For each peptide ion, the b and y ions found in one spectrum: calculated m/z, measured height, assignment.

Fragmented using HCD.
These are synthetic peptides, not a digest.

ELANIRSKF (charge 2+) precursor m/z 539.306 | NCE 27
mass: 835.48; y: 100; ion: y7 | mass: 764.44; y: 40; ion: y6 | mass: 243.13; y: 32; ion: b2
mass: 418.24; y: 32; ion: y7(2+) | mass: 474.78; y: 24; ion: y8(2+) | mass: 537.31; y: 24; ion: y4
mass: 166.09; y: 20; ion: y1 | mass: 456.77; y: 20; ion: b8(2+) | mass: 650.40; y: 18; ion: y5
mass: 912.53; y: 10; ion: b8 | mass: 314.17; y: 7; ion: b3 | mass: 382.72; y: 6; ion: y6(2+)
mass: 428.21; y: 6; ion: b4 | mass: 697.40; y: 6; ion: b6 | mass: 381.21; y: 5; ion: y3
mass: 784.43; y: 4; ion: b7 | mass: 294.18; y: 3; ion: y2 | mass: 541.30; y: 2; ion: b5
mass: 948.56; y: 2; ion: y8

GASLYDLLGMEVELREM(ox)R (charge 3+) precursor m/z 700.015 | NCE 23
mass: 885.43; y: 100; ion: y14(2+) | mass: 803.90; y: 54; ion: y13(2+) | mass: 633.30; y: 45; ion: y10(2+)
mass: 689.84; y: 25; ion: y11(2+) | mass: 985.49; y: 17; ion: y16(2+) | mass: 746.39; y: 14; ion: y12(2+)
mass: 941.97; y: 12; ion: y15(2+) | mass: 216.10; y: 11; ion: b3 | mass: 329.18; y: 8; ion: b4
mass: 492.25; y: 5; ion: b5 | mass: 604.79; y: 5; ion: y9(2+) | mass: 833.44; y: 5; ion: b8
mass: 720.36; y: 4; ion: b7 | mass: 129.07; y: 3; ion: b2 | mass: 607.27; y: 3; ion: b6
mass: 539.27; y: 2; ion: y8(2+)

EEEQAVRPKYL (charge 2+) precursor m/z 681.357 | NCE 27
mass: 676.41; y: 100; ion: y5 | mass: 615.81; y: 97; ion: b10(2+) | mass: 846.52; y: 76; ion: y7
mass: 842.40; y: 67; ion: b7 | mass: 552.31; y: 60; ion: y9(2+) | mass: 775.48; y: 60; ion: y6
mass: 520.31; y: 57; ion: y4 | mass: 974.58; y: 48; ion: y8 | mass: 295.17; y: 43; ion: y2
mass: 1067.55; y: 40; ion: b9 | mass: 1103.62; y: 39; ion: y9 | mass: 259.09; y: 33; ion: b2
mass: 587.23; y: 28; ion: b5 | mass: 616.84; y: 23; ion: y10(2+) | mass: 388.14; y: 14; ion: b3
mass: 487.79; y: 14; ion: y8(2+) | mass: 686.30; y: 14; ion: b6 | mass: 516.19; y: 10; ion: b4
mass: 534.28; y: 10; ion: b9(2+)

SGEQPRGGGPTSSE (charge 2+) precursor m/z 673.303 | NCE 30
mass: 944.44; y: 100; ion: y10 | mass: 235.09; y: 65; ion: y2 | mass: 1024.48; y: 55; ion: b11
mass: 274.10; y: 51; ion: b3 | mass: 148.06; y: 37; ion: y1 | mass: 402.16; y: 35; ion: b4
mass: 1111.51; y: 32; ion: b12 | mass: 826.38; y: 31; ion: b9 | mass: 536.75; y: 27; ion: y11(2+)
mass: 1072.50; y: 26; ion: y11 | mass: 322.12; y: 24; ion: y3 | mass: 145.06; y: 23; ion: b2
mass: 512.74; y: 20; ion: b11(2+) | mass: 556.26; y: 17; ion: b12(2+) | mass: 520.22; y: 10; ion: y5
mass: 577.25; y: 10; ion: y6 | mass: 769.36; y: 10; ion: b8 | mass: 599.78; y: 9; ion: b13(2+)
mass: 462.22; y: 6; ion: b10(2+) | mass: 1198.54; y: 5; ion: b13 | mass: 413.69; y: 4; ion: b9(2+)
mass: 847.39; y: 4; ion: y9 | mass: 923.43; y: 3; ion: b10

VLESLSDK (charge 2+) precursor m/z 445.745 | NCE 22
mass: 678.33; y: 100; ion: y6 | mass: 213.16; y: 38; ion: b2 | mass: 791.41; y: 26; ion: y7
mass: 549.29; y: 15; ion: y5 | mass: 396.21; y: 6; ion: y7(2+) | mass: 349.17; y: 4; ion: y3
mass: 342.20; y: 3; ion: b3 | mass: 462.26; y: 2; ion: y4

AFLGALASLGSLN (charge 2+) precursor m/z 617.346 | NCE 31
mass: 133.06; y: 100; ion: y1 | mass: 219.11; y: 35; ion: b2 | mass: 246.14; y: 31; ion: y2
mass: 460.26; y: 25; ion: b5 | mass: 573.34; y: 19; ion: b6 | mass: 644.38; y: 15; ion: b7
mass: 503.28; y: 14; ion: y5 | mass: 590.31; y: 14; ion: y6 | mass: 390.20; y: 12; ion: y4
mass: 332.20; y: 10; ion: b3 | mass: 661.35; y: 10; ion: y7 | mass: 389.22; y: 9; ion: b4
mass: 731.41; y: 9; ion: b8 | mass: 333.18; y: 5; ion: y3 | mass: 901.51; y: 5; ion: b10
mass: 774.44; y: 4; ion: y8 | mass: 902.49; y: 4; ion: y10 | mass: 844.49; y: 3; ion: b9
mass: 988.55; y: 3; ion: b11 | mass: 845.47; y: 2; ion: y9

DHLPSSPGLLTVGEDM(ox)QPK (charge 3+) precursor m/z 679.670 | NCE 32
mass: 820.35; y: 100; ion: y7 | mass: 904.45; y: 48; ion: b9 | mass: 791.37; y: 38; ion: b8
mass: 366.18; y: 29; ion: b3 | mass: 1020.47; y: 28; ion: y9 | mass: 919.42; y: 27; ion: y8
mass: 253.09; y: 24; ion: b2 | mass: 244.17; y: 19; ion: y2 | mass: 637.29; y: 15; ion: b6
mass: 452.73; y: 13; ion: b9(2+) | mass: 763.33; y: 13; ion: y6 | mass: 519.26; y: 11; ion: y4
mass: 1017.54; y: 11; ion: b10 | mass: 634.29; y: 10; ion: y5 | mass: 396.19; y: 9; ion: b8(2+)
mass: 559.80; y: 7; ion: b11(2+) | mass: 460.21; y: 6; ion: y8(2+) | mass: 509.27; y: 5; ion: b10(2+)
mass: 1118.58; y: 4; ion: b11 | mass: 1133.55; y: 4; ion: y10 | mass: 147.11; y: 3; ion: y1
mass: 372.22; y: 3; ion: y3 | mass: 510.74; y: 2; ion: y9(2+) | mass: 550.26; y: 2; ion: b5
mass: 367.68; y: 1; ion: b7(2+)

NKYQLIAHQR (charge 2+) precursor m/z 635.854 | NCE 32
mass: 1028.56; y: 100; ion: y8 | mass: 865.50; y: 74; ion: y7 | mass: 511.27; y: 43; ion: y4
mass: 737.44; y: 35; ion: y6 | mass: 624.36; y: 34; ion: y5 | mass: 243.15; y: 26; ion: b2
mass: 406.21; y: 26; ion: b3 | mass: 175.12; y: 23; ion: y1 | mass: 440.24; y: 17; ion: y3
mass: 578.83; y: 16; ion: y9(2+) | mass: 303.18; y: 12; ion: y2 | mass: 514.79; y: 12; ion: y8(2+)
mass: 534.27; y: 8; ion: b4 | mass: 647.35; y: 5; ion: b5

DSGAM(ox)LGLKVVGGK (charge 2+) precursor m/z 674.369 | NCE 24
mass: 616.86; y: 100; ion: y13(2+) | mass: 757.49; y: 64; ion: y8 | mass: 573.34; y: 60; ion: y12(2+)
mass: 261.16; y: 53; ion: y3 | mass: 870.58; y: 34; ion: y9 | mass: 360.22; y: 29; ion: y4
mass: 509.31; y: 26; ion: y10(2+) | mass: 1087.58; y: 25; ion: b11 | mass: 478.16; y: 24; ion: b5
mass: 331.12; y: 21; ion: b4 | mass: 1017.61; y: 20; ion: y10 | mass: 544.83; y: 19; ion: y11(2+)
mass: 587.39; y: 19; ion: y6 | mass: 591.24; y: 19; ion: b6 | mass: 459.29; y: 15; ion: y5
mass: 988.51; y: 15; ion: b10 | mass: 260.09; y: 14; ion: b3 | mass: 147.11; y: 11; ion: y1
mass: 761.35; y: 11; ion: b8 | mass: 204.13; y: 10; ion: y2 | mass: 700.47; y: 8; ion: y7
mass: 648.27; y: 7; ion: b7 | mass: 1144.60; y: 6; ion: b12 | mass: 1201.62; y: 5; ion: b13
mass: 889.44; y: 4; ion: b9 | mass: 203.07; y: 3; ion: b2 | mass: 494.76; y: 1; ion: b10(2+)

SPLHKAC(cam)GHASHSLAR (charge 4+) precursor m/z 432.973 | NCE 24
mass: 477.91; y: 100; ion: y13(3+) | mass: 515.60; y: 87; ion: y14(3+) | mass: 446.27; y: 32; ion: y4
mass: 547.95; y: 25; ion: y15(3+) | mass: 185.09; y: 18; ion: b2 | mass: 647.83; y: 18; ion: y12(2+)
mass: 432.22; y: 16; ion: y12(3+) | mass: 583.78; y: 14; ion: y11(2+) | mass: 359.24; y: 13; ion: y3
mass: 428.54; y: 13; ion: b12(3+) | mass: 292.17; y: 11; ion: y5(2+) | mass: 573.78; y: 11; ion: b11(2+)
mass: 246.16; y: 8; ion: y2 | mass: 530.26; y: 8; ion: b10(2+) | mass: 371.20; y: 6; ion: y7(2+)
mass: 457.55; y: 6; ion: b13(3+) | mass: 468.24; y: 6; ion: y9(2+) | mass: 494.74; y: 6; ion: b9(2+)
mass: 495.25; y: 6; ion: b14(3+) | mass: 518.92; y: 6; ion: b15(3+) | mass: 298.18; y: 5; ion: b3
mass: 389.52; y: 5; ion: y11(3+) | mass: 426.21; y: 5; ion: b8(2+) | mass: 642.31; y: 5; ion: b12(2+)
mass: 670.36; y: 5; ion: y6 | mass: 223.64; y: 4; ion: y4(2+) | mass: 382.85; y: 4; ion: b11(3+)
mass: 435.24; y: 4; ion: b4 | mass: 439.73; y: 4; ion: y8(2+) | mass: 583.33; y: 4; ion: y5
mass: 175.12; y: 3; ion: y1 | mass: 335.69; y: 3; ion: y6(2+) | mass: 716.35; y: 2; ion: y13(2+)
mass: 741.40; y: 2; ion: y7

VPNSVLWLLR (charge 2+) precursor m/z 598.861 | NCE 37
mass: 700.45; y: 100; ion: y5 | mass: 1000.59; y: 96; ion: y8 | mass: 886.55; y: 77; ion: y7
mass: 587.37; y: 64; ion: y4 | mass: 799.52; y: 32; ion: y6 | mass: 175.12; y: 31; ion: y1
mass: 401.29; y: 22; ion: y3 | mass: 1097.65; y: 20; ion: y9 | mass: 398.20; y: 16; ion: b4
mass: 549.33; y: 16; ion: y9(2+) | mass: 197.13; y: 14; ion: b2 | mass: 288.20; y: 14; ion: y2
mass: 311.17; y: 4; ion: b3 | mass: 350.73; y: 1; ion: y5(2+) | mass: 497.27; y: 1; ion: b5

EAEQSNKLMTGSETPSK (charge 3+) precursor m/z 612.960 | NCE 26
mass: 806.39; y: 100; ion: y8 | mass: 705.34; y: 75; ion: y7 | mass: 690.35; y: 37; ion: y13(2+)
mass: 818.90; y: 30; ion: y15(2+) | mass: 937.43; y: 28; ion: y9 | mass: 754.37; y: 25; ion: y14(2+)
mass: 648.32; y: 24; ion: y6 | mass: 900.44; y: 24; ion: b8 | mass: 403.70; y: 23; ion: y8(2+)
mass: 331.20; y: 22; ion: y3 | mass: 595.28; y: 16; ion: b11(2+) | mass: 201.09; y: 13; ion: b2
mass: 432.25; y: 12; ion: y4 | mass: 787.36; y: 10; ion: b7 | mass: 646.83; y: 8; ion: y12(2+)
mass: 854.41; y: 8; ion: y16(2+) | mass: 1031.48; y: 8; ion: b9 | mass: 450.72; y: 7; ion: b8(2+)
mass: 469.22; y: 7; ion: y9(2+) | mass: 561.29; y: 7; ion: y5 | mass: 330.13; y: 5; ion: b3
mass: 1050.51; y: 5; ion: y10 | mass: 394.18; y: 4; ion: b7(2+) | mass: 566.77; y: 4; ion: b10(2+)
mass: 589.81; y: 4; ion: y11(2+) | mass: 353.17; y: 3; ion: y7(2+) | mass: 147.11; y: 2; ion: y1
mass: 234.14; y: 2; ion: y2 | mass: 458.19; y: 2; ion: b4 | mass: 516.24; y: 1; ion: b9(2+)